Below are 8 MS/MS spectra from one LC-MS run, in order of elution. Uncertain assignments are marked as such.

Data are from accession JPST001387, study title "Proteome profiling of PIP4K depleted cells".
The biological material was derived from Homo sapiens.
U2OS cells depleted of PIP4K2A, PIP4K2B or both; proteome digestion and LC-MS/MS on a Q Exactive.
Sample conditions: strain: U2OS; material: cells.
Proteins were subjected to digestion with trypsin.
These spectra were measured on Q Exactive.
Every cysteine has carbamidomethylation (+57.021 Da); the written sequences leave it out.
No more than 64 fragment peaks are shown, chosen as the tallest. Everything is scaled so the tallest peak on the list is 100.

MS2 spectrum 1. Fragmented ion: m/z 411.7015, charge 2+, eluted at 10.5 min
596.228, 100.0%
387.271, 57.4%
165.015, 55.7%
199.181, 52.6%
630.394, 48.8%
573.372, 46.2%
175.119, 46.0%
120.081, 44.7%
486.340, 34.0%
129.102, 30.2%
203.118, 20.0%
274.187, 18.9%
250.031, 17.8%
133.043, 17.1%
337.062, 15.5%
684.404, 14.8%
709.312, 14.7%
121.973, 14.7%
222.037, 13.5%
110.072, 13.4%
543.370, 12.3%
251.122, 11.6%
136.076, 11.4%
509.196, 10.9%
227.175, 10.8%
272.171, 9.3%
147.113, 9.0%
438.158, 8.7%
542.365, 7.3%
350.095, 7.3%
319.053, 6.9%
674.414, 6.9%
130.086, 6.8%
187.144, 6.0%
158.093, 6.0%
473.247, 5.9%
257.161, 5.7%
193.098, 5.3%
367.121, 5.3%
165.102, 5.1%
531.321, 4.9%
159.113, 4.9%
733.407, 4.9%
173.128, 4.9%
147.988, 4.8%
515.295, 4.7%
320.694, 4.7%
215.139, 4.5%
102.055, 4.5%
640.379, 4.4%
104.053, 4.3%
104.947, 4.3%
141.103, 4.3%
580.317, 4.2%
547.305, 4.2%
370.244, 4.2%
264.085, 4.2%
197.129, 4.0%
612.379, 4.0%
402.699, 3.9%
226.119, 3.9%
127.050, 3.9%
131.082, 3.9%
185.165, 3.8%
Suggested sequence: LLM[+15.9949]GGCR
Certainty: 85%
Cleavages seen: 3 of 6 | From protein: Protein mab-21-like 2 (MAB21L2, Q9Y586) | Protein's organism: Homo sapiens | Observed mass: 821.388 Da | Order not shown by the fragments: M3-C6
Fragment matches:
* 104.053 = immonium M
* 133.043 = immonium C(cam)
* 158.093 = y1-NH3
* 175.119 = y1
* 199.181 = a2
* 227.175 = b2
* 402.699 = prec-H2O++
* 596.228 = y5
* 709.312 = y6

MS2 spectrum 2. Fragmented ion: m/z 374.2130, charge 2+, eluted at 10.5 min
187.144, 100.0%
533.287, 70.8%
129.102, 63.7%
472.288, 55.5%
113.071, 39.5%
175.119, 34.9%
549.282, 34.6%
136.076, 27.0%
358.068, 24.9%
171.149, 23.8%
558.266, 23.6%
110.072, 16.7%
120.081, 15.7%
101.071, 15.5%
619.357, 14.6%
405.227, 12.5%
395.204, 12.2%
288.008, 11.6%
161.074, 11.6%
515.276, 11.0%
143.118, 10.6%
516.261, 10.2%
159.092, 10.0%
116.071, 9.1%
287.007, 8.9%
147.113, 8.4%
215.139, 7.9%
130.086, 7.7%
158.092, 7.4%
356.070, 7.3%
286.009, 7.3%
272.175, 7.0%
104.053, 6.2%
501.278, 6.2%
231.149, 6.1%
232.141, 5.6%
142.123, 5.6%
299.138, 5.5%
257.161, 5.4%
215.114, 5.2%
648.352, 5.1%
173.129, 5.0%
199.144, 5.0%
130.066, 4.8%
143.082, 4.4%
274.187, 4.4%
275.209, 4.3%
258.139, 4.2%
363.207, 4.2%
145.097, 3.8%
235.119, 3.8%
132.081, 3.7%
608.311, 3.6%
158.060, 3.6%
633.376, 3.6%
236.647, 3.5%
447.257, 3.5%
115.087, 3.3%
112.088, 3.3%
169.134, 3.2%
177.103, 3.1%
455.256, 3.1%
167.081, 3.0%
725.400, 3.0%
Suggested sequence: VVSMVGR
Certainty: 90%
Cleavages seen: 4 of 6 | From protein: DNA polymerase delta catalytic subunit (POLD1, P28340) | Protein's organism: Homo sapiens | Observed mass: 746.411 Da | Order not shown by the fragments: S3-V5
Fragment matches:
* 104.053 = immonium M
* 112.088 = immonium R-NH3
* 158.092 = y1-NH3
* 171.149 = a2
* 175.119 = y1
* 199.144 = b2
* 215.114 = y2-NH3
* 232.141 = y2
* 549.282 = y5
* 648.352 = y6

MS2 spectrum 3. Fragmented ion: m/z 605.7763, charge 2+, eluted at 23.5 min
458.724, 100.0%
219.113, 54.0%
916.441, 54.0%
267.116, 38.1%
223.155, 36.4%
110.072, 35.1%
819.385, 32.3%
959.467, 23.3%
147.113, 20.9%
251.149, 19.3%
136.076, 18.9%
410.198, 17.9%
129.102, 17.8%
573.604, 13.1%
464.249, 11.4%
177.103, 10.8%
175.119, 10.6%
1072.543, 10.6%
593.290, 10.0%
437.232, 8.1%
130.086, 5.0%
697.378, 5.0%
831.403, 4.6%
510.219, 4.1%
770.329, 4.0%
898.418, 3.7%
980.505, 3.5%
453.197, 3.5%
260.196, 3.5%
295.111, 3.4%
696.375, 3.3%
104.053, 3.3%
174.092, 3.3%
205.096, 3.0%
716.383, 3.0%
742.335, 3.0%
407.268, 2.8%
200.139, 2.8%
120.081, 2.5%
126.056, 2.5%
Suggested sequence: YMPPEEGPYK
Certainty: 99%
Cleavages seen: 5 of 9 | From protein: Filamin-C (FLNC, Q14315) | Protein's organism: Homo sapiens | Observed mass: 1209.538 Da | Order not shown by the fragments: Y1-M2, P4-E5, G7-Y9
Fragment matches:
* 104.053 = immonium M
* 129.102 = y1-H2O
* 130.086 = y1-NH3
* 136.076 = immonium Y
* 147.113 = y1
* 267.116 = a2
* 295.111 = b2
* 410.198 = y7++
* 453.197 = internal PPEE
* 458.724 = y8++
* 464.249 = y4
* 510.219 = internal PPEEG
* 593.290 = y5
* 819.385 = y7
* 916.441 = y8

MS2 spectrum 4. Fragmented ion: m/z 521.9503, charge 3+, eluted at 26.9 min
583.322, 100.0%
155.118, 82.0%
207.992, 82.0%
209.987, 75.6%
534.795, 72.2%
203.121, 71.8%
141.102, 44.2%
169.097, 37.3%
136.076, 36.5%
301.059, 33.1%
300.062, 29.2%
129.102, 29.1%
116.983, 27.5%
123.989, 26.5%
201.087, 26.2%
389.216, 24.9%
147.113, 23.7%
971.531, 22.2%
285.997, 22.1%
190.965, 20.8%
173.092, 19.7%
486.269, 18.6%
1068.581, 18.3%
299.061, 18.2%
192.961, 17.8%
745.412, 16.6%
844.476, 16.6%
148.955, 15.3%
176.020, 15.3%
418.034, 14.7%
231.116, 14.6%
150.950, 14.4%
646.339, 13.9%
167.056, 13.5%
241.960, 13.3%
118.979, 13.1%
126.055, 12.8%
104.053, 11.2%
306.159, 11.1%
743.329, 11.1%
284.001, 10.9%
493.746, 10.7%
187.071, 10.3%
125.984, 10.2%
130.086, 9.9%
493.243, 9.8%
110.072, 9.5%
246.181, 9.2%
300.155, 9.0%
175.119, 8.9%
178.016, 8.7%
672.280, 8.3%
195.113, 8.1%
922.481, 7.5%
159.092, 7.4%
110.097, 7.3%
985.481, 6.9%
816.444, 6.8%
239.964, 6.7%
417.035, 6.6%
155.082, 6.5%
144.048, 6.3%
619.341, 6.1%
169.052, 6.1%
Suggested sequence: VMPAPPPKENAWVK
Certainty: 90%
Cleavages seen: 6 of 13 | From protein: Eukaryotic translation initiation factor 4B (EIF4B, P23588) | Protein's organism: Homo sapiens | Observed mass: 1562.829 Da | Order not shown by the fragments: V1-M2, P3-A4, P7-W12
Fragment matches:
* 104.053 = immonium M
* 129.102 = y1-H2O
* 130.086 = y1-NH3
* 147.113 = y1
* 159.092 = immonium W
* 203.121 = a2
* 231.116 = b2
* 246.181 = y2
* 486.269 = y8++
* 534.795 = y9++
* 583.322 = y10++
* 971.531 = y8
* 1068.581 = y9

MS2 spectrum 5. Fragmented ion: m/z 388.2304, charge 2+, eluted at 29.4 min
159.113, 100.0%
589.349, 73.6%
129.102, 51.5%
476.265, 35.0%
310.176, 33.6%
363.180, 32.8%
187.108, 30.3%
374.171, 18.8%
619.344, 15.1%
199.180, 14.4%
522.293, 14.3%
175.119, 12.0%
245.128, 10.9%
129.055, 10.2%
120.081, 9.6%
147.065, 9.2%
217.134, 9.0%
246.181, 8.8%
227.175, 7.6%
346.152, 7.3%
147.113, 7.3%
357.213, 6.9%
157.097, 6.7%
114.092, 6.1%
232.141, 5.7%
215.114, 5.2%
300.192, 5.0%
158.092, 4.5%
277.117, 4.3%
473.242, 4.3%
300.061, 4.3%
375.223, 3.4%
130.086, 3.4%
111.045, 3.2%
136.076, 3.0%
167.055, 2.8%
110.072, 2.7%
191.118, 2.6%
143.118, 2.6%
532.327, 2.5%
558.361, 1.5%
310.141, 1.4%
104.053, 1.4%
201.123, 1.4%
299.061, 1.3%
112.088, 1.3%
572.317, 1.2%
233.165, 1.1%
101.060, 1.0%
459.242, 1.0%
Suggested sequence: SVLIMGR
Certainty: 90%
Cleavages seen: 5 of 6 | From protein: Glutamine--fructose-6-phosphate aminotransferase [isomerizing] 1 (GFPT1, Q06210) | Protein's organism: Homo sapiens | Observed mass: 774.446 Da | Order not shown by the fragments: S1-V2
Fragment matches:
* 104.053 = immonium M
* 112.088 = immonium R-NH3
* 158.092 = y1-NH3
* 159.113 = a2
* 175.119 = y1
* 187.108 = b2
* 199.180 = internal LI-CO
* 215.114 = y2-NH3
* 227.175 = internal LI
* 232.141 = y2
* 300.192 = b3
* 346.152 = y3-NH3
* 363.180 = y3
* 459.242 = y4-NH3
* 476.265 = y4
* 572.317 = y5-NH3
* 589.349 = y5

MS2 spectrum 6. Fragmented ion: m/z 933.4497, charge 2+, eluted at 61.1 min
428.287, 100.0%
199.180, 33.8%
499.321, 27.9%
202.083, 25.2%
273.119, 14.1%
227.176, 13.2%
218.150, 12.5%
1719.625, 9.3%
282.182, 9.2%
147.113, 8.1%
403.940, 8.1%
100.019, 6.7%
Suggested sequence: GAPM[+15.9949]DPTESPAAPEAALPK
Certainty: 60%
Observed mass: 1864.885 Da
Fragment matches:
* 147.113 = y1
* 282.182 = internal ALP
* 428.287 = y4
* 499.321 = y5

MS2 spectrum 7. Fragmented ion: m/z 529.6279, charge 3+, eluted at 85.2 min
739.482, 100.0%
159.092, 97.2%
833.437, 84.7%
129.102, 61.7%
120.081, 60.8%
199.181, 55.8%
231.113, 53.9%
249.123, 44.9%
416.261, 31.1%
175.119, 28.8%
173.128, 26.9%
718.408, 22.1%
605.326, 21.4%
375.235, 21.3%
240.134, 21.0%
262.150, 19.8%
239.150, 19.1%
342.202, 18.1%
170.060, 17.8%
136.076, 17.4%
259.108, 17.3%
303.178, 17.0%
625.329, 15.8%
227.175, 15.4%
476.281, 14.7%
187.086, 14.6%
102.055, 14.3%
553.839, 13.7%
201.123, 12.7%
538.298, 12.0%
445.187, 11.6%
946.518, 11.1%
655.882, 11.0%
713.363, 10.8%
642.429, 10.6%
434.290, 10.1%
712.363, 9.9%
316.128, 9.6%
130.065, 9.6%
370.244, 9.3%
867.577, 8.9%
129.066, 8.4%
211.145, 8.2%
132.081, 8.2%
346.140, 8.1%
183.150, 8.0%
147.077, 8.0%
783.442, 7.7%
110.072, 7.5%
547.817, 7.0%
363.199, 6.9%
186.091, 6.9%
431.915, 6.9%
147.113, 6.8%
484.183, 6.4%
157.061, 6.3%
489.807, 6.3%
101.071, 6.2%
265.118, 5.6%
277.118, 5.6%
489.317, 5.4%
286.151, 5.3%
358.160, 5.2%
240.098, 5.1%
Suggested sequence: EFWEQKPLLIQR
Certainty: 99%
Cleavages seen: 7 of 11 | From protein: Ribosomal oxygenase 2 (RIOX2, Q8IUF8) | Protein's organism: Homo sapiens | Observed mass: 1585.862 Da | Order not shown by the fragments: E1-F2, W3-Q5
Fragment matches:
* 101.071 = immonium Q
* 102.055 = a1
* 120.081 = immonium F
* 159.092 = immonium W
* 175.119 = y1
* 183.150 = internal PL-CO
* 199.181 = internal LL-CO
* 211.145 = internal PL
* 227.175 = internal LL
* 249.123 = a2
* 259.108 = b2-H2O
* 277.118 = b2
* 286.151 = y2-NH3
* 303.178 = y2
* 316.128 = internal WE
* 370.244 = y6++
* 416.261 = y3
* 434.290 = y7++
* 445.187 = b3-H2O
* 489.807 = y8-NH3++
* 553.839 = y9-H2O++
* 642.429 = y5
* 655.882 = y10++
* 739.482 = y6
* 867.577 = y7

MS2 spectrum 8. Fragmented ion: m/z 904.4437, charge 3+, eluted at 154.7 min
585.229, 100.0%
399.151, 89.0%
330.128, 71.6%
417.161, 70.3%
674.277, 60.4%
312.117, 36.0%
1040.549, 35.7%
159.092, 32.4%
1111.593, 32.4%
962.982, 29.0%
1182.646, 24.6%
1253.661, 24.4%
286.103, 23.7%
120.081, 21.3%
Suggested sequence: [+42.0106]-ATDSWALAVDEQEAAAESLSNLHLK
Certainty: 90%
Cleavages seen: 5 of 24 | From protein: ATP-dependent RNA helicase DDX19B (DDX19B, Q9UMR2) | Protein's organism: Homo sapiens | Observed mass: 2710.309 Da | Order not shown by the fragments: A1-D3, W5-A6, A8-A14, A15-K25
Fragment matches:
* 159.092 = immonium W
* 312.117 = b3-H2O
* 330.128 = b3
* 399.151 = b4-H2O
* 417.161 = b4
* 585.229 = b5-H2O
* 674.277 = b6
* 962.982 = y18++
* 1182.646 = y11